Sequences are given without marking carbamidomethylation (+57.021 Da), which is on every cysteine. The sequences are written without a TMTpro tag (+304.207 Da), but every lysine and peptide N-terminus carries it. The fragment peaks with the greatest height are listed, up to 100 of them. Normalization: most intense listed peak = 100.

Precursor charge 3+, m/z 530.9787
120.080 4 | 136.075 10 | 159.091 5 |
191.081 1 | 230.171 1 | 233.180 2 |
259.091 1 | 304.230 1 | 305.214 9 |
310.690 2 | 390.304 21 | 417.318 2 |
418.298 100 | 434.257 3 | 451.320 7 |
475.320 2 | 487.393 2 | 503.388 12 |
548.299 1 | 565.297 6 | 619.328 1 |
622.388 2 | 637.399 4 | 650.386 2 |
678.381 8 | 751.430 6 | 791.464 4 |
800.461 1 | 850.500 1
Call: EMLLYWK - almost certain, 99%
Modified residues: only the fixed ones; Formula: C64[13C]14H121N11[15N]4O17S; Mass error: +0.4 ppm; Explained intensity: 27%; Bond coverage: 6 of 6; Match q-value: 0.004; Source protein: Chromatin-remodeling ATPase INO80 (INO80, Q9ULG1); Organism: Homo sapiens; Measured neutral mass: 1589.914 Da
Fragment annotation: imm(Y) = 136.075 | imm(W) = 159.091 | whole tag = 305.214 | y2-NH3²⁺ = 310.690 | b1 = 434.257 | y1 = 451.320 | b2 = 565.297 | y2 = 637.399 | a3 = 650.386 | b3 = 678.381 | b4 = 791.464 | y3 = 800.461

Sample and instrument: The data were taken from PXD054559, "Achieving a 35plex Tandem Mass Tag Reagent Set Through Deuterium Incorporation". The sample comes from Homo sapiens. The sample: material: cells. The protease here was trypsin. Peptide fragmentation: HCD.